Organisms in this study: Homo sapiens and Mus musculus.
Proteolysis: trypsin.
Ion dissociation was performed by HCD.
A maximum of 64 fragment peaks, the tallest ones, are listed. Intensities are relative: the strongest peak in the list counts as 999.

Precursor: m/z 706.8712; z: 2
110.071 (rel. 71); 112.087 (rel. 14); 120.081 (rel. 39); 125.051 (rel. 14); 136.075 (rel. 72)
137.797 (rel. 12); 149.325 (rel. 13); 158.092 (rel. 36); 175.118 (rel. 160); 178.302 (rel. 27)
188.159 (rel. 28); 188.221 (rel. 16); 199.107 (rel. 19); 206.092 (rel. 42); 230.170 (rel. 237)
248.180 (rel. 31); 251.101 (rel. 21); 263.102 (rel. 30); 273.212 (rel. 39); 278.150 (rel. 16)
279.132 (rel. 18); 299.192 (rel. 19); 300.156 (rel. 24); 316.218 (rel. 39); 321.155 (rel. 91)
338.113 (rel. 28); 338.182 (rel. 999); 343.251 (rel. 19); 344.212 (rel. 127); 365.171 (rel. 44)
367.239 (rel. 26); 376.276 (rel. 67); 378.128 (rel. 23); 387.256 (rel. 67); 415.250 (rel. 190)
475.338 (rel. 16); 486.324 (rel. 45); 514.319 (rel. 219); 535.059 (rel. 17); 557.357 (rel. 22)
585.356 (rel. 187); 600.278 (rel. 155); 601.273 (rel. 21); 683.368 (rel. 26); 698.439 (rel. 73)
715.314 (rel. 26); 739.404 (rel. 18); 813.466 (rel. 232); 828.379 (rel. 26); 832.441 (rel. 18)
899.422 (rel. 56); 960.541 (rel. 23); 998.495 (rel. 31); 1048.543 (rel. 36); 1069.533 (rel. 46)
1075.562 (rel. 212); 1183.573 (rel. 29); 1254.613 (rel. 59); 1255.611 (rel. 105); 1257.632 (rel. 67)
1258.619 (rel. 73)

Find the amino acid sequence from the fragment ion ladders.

The precursor's neutral mass is 1411.728 Da, given m/z 706.8712 and charge 2+.

Start at 19.018 (water plus a proton) and follow the y series from the C-terminus:
y1 175.118: +156.100 = R
y2 338.182: +163.064 = Y
y4 600.278: +262.096 = tentatively D + F, or M + M, order unknown
y? 899.422: +299.144 = tentatively L/I + W, order unknown
y? 998.495: +99.073 = V
y? 1069.533: +71.038 = A
Intact peptide (MH+) less the final y ion: 343.20 = N with the terminal +229.16

From a start of one proton (1.007), the b ions read from the N-terminal end:
b1 344.212: +343.205 = N with the terminal +229.16
b2 415.250: +71.038 = A
b3 514.319: +99.069 = V
b4 585.356: +71.037 = A
b5 698.439: +113.083 = L/I
b6 813.466: +115.027 = D
b7 960.541: +147.075 = F
b8 1075.562: +115.021 = D
From the end of the b ladder to the whole peptide (MH+, less water): 319.16 = tentatively R + Y, order unknown

With a calculated mass of 1411.730 Da, (+229.16)-NAVALDFDYR is the matched peptide. Telling L from I takes more than these masses.

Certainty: very strong
Fragment matches: y1 at 175.118; y2 at 338.182; y4 at 600.278; y7 at 899.422; y8 at 998.495; y9 at 1069.533; b1 at 344.212; b2 at 415.250; b3 at 514.319; b4 at 585.356; b5 at 698.439; b6 at 813.466; b7 at 960.541; b8 at 1075.562; y1-NH3 at 158.092; y2-NH3 at 321.155; a1 at 316.218; a2 at 387.256; a3 at 486.324; a4 at 557.357; DF internal at 263.102; ALD internal at 300.156; DFD internal at 378.128; R-NH3 immonium at 112.087; F immonium at 120.081; Y immonium at 136.075; tag ion at 230.170